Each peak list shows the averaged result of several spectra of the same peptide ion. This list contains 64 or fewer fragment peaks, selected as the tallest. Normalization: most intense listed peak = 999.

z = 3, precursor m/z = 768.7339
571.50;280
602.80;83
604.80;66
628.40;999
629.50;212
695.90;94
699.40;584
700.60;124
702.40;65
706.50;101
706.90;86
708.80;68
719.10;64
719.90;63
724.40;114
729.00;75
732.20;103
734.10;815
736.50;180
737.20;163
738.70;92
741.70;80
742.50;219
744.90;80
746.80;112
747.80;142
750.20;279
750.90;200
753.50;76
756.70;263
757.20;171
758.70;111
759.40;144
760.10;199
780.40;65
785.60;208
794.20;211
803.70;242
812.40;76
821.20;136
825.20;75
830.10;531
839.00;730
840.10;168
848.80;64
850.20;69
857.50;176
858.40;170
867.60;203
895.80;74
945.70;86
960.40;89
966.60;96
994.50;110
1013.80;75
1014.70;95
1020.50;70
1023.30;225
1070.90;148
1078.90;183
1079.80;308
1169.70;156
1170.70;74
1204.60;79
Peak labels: 571.50 [y5]; 628.40 [y6 +G]; 699.40 [y7 +A]; 857.50 [y9 +SA]; 1020.50 [y10 +Y]; 945.70 [y18^2]; 724.40 [b13^2]; 803.70 [b15^2 +SA]; 839.00 [b16^2 +A]; 867.60 [b17^2 +G]; 966.60 [b19^2 +PT]; 1023.30 [b20^2 +I]; 1079.80 [b21^2 +L]; 753.50 [y8-NH3]; 994.50 [b9-NH3]; 830.10 [b16-H2O^2]; 629.50 [y6+i]; 700.60 [y7+i]
Best candidate: EGDIVFNHVSVSYSAAGPTILK (confidence 90%)
Theoretical neutral mass: 2303.1798 Da | Matched intensity: 45% | Cleavages seen: 9 of 21 | Protein match: ATP-binding cassette transporter abc4 (abc4, Q9P7V2) | Protein positions: 1209-1230 | Order not fixed by the main ion series: E1-I4, V5-S12, S14-A15, P18-T19

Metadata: Species: Schizosaccharomyces pombe. Fragmented using CID. Fragment m/z values are accurate only to about 0.5.